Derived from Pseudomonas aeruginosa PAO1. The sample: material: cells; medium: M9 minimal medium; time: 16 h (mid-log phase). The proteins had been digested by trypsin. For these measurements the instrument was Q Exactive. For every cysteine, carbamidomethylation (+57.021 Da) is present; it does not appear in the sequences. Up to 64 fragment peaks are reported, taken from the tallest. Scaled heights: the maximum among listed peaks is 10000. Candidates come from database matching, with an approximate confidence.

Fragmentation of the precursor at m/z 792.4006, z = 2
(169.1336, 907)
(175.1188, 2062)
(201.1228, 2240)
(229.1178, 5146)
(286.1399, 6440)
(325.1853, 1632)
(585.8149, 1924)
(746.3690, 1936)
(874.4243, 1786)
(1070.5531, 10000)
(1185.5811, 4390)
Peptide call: VEGIDPVQWWAQR
Est. probability: 99%
Modified residues: none; Chemical formula: C73H106N20O20; Calculated mass: 1582.7892 Da; Error: -1.6 ppm; Share of listed intensity explained: 93%; Bonds covered: 7 of 12; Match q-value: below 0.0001; Source protein: Endolytic peptidoglycan transglycosylase RlpA (rlpA, Q9X6V6); Organism: Pseudomonas aeruginosa; Neutral mass: 1582.787 Da; Stretches of unproven order: V1-E2, P6-V7, W9-Q12
Identified fragments:
175.1188 → y1
201.1228 → a2
229.1178 → b2
286.1399 → b3
325.1853 → int. PVQ
746.3690 → y5
874.4243 → y6
1070.5531 → y8
1185.5811 → y9